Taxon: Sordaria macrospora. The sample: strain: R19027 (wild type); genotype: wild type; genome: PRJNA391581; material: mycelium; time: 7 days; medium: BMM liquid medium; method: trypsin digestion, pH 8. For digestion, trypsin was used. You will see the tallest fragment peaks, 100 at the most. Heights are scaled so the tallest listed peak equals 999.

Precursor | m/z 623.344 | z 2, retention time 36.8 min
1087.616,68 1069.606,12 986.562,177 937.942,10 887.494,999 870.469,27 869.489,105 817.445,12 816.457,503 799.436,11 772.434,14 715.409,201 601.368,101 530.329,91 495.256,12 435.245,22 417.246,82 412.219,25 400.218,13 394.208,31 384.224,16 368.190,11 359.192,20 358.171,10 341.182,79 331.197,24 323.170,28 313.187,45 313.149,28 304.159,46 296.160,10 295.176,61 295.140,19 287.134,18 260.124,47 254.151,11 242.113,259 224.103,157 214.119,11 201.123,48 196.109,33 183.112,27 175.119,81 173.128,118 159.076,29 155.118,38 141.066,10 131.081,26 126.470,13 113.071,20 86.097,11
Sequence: GTTVATNALLER
Reliability: secure
Other possibilities: none
Mods: none | Chemical formula: C52H92N16O19 | Monoisotopic mass: 1244.6725 Da | Matched intensity: 85% | Bonds covered: 10 of 11 | Protein: 5-oxoprolinase (SMACR_03136, A0A8S8ZXX1) | Protein positions: 81-92 | Species: Sordaria macrospora
Assignments: y1 at 175.119; y2 at 304.159; y3 at 417.246; y4 at 530.329; y5 at 601.368; y6 at 715.409; y7 at 816.457; y8 at 887.494; y9 at 986.562; y10 at 1087.616; b2 at 159.076; b3 at 260.124; b4 at 359.192; y2-NH3 at 287.134; y3-NH3 at 400.218; y7-NH3 at 799.436; y8-H2O at 869.489; y8-NH3 at 870.469; y8-H2O 2+ at 435.245; y10-H2O at 1069.606; b2-H2O at 141.066; b3-H2O at 242.113; b4-H2O at 341.182; b5-H2O at 412.219; a2 at 131.081; a4 at 331.197; internal TV-CO at 173.128; internal TV-H2O at 183.112; internal TV at 201.123; internal ATNA at 358.171; immonium L/I at 86.097